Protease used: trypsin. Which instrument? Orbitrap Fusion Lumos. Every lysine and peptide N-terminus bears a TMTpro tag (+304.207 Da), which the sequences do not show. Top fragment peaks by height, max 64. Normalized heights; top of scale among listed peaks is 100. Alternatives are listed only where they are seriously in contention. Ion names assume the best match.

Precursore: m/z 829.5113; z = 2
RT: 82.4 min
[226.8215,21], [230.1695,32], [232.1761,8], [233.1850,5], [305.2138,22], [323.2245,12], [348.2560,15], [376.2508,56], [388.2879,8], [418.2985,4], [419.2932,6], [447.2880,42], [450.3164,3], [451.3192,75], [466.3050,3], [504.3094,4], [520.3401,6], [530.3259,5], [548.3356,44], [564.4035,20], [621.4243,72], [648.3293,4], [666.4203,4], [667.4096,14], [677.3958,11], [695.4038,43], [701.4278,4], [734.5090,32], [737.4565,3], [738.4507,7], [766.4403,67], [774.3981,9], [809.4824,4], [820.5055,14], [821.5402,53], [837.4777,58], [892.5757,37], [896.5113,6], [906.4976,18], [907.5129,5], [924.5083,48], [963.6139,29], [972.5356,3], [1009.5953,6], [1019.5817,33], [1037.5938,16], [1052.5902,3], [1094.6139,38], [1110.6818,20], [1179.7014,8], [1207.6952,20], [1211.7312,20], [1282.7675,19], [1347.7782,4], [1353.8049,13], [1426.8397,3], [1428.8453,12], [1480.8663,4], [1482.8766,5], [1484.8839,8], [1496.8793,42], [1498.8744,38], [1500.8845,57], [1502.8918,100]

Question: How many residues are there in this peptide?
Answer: A total of 11 residues.

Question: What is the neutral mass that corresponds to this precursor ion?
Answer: Take the m/z, subtract 1.00728, multiply what remains by 2, and you get 1657.008 Da.

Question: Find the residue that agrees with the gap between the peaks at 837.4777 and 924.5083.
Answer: Difference 87.0306, in line with serine (S) (residue mass 87.0320).

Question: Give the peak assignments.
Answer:
  451.32 y1
  564.40 y2
  621.42 y3
  734.51 y4
  821.54 y5
  892.58 y6
  963.61 y7
  1110.68 y8
  1211.73 y9
  1282.77 y10
  376.25 b1
  447.29 b2
  548.34 b3
  695.40 b4
  766.44 b5
  837.48 b6
  924.51 b7
  1037.59 b8
  1094.61 b9
  1207.70 b10
  530.33 b3-H2O
  677.40 b4-H2O
  906.50 b7-H2O
  1019.58 b8-H2O
  348.26 a1
  419.29 a2
  520.34 a3
  667.41 a4
  738.45 a5
  809.48 a6
  896.51 a7
  1009.60 a8
  1179.70 a10
  820.51 p-H2O++
  305.21 whole tag

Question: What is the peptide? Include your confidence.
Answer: AATFAASLGLK
Probability correct: 0.99

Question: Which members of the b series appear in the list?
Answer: b1, b2, b3, b4, b5, b6, b7, b8, b9 and b10.